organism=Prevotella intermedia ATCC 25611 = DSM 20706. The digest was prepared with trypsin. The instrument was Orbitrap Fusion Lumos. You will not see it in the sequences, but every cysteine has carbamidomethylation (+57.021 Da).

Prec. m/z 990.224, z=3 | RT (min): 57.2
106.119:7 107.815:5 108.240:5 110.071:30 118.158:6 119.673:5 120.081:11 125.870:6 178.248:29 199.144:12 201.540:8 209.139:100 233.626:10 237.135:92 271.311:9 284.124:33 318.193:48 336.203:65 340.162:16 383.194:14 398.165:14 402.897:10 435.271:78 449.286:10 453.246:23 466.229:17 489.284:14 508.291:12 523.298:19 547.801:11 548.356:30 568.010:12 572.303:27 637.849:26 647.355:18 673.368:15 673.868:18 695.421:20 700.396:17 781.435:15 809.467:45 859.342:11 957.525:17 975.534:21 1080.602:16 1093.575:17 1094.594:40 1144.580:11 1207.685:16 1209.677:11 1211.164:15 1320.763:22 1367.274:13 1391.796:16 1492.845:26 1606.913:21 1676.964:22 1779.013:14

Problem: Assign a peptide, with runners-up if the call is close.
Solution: {"HVVVIFNPADVTALTALIHSGLKPNQLT": "near certain, 99%"}

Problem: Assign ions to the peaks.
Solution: 572.303 -> y5; 700.396 -> y6; 957.525 -> y9; 1094.594 -> y10; 547.801 -> y10++; 1207.685 -> y11; 1320.763 -> y12; 1391.796 -> y13; 1492.845 -> y14; 1676.964 -> y16; 1080.602 -> y21++; 1211.164 -> y23++; 237.135 -> b2; 336.203 -> b3; 435.271 -> b4; 548.356 -> b5; 695.421 -> b6; 809.467 -> b7; 489.284 -> b9++; 318.193 -> b3-H2O; 637.849 -> b12-H2O++; 673.368 -> b13-H2O++; 209.139 -> a2; 199.144 -> internal-VV; 284.124 -> internal-PAD; 340.162 -> internal-PNQ; 383.194 -> internal-PADV; 398.165 -> internal-NPAD; 453.246 -> internal-PNQL; 110.071 -> Imm-H; 120.081 -> Imm-F; 673.868 -> b13-H2O++ isotope

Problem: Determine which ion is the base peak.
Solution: You are looking at a2 at m/z 209.139, which corresponds to the first 2 residues (HV), charge 1+, minus CO.